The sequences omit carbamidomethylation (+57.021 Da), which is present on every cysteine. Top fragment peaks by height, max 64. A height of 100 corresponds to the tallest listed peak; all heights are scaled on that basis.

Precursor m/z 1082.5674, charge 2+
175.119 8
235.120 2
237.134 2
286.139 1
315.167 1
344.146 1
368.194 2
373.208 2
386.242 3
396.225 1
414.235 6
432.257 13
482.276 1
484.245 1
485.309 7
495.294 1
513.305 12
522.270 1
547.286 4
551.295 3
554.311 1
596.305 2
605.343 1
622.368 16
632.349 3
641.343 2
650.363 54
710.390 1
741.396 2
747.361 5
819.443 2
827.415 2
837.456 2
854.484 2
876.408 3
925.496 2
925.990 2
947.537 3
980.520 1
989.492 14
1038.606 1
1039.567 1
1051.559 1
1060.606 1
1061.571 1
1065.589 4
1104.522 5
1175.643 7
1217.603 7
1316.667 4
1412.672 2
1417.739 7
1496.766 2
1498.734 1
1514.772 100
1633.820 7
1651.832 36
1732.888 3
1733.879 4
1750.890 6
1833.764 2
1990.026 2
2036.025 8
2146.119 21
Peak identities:
175.119  y1
432.257  y3
547.286  y4
747.361  y6
876.408  y7
989.492  y8
1104.522  y9
1217.603  y10
1316.667  y11
1514.772  y13
1651.832  y14
1750.890  y15
925.496  y16^2
2036.025  y18
315.167  b3
414.235  b4
513.305  b5
650.363  b6
947.537  b9
1060.606  b10
1175.643  b11
1732.888  b16
1990.026  b18
1496.766  y13-18
1633.820  y14-18
1733.879  y15-17
396.225  b4-18
495.294  b5-18
632.349  b6-18
386.242  a4
485.309  a5
622.368  a6
235.120  internal HP
237.134  internal VH
286.139  internal GEV
925.990  y16^2+i
ID: KGEVVHPTVIDIEAEDKER (99%)
Formula: C93H154N26O33; Theoretical neutral mass: 2163.1172 Da; Error: +1.4 ppm; Matched intensity: 83%; Backbone bonds with an ion: 14 of 18; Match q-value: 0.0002; From protein: DNA gyrase subunit B (gyrBR2, A0ABY3Z3I6); Order not fixed by the main ion series: G2-E3, P7-T8, A14-E15, K17-E18

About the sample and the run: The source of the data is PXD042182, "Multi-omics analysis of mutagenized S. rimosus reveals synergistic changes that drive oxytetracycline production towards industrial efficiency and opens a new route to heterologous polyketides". Species of origin: Streptomyces rimosus subsp. rimosus. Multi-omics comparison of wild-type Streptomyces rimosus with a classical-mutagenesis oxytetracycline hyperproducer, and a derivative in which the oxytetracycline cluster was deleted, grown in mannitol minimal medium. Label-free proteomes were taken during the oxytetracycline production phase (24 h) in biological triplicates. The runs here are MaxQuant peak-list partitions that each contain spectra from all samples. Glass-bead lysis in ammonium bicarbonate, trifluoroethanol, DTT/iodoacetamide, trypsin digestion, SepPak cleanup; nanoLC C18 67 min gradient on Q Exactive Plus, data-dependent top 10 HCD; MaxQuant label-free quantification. Conditions of this sample: material: cells. Digestion was done with trypsin. These are deconvoluted peaks, so an ion of higher charge, the precursor included, can appear at its 1+ m/z.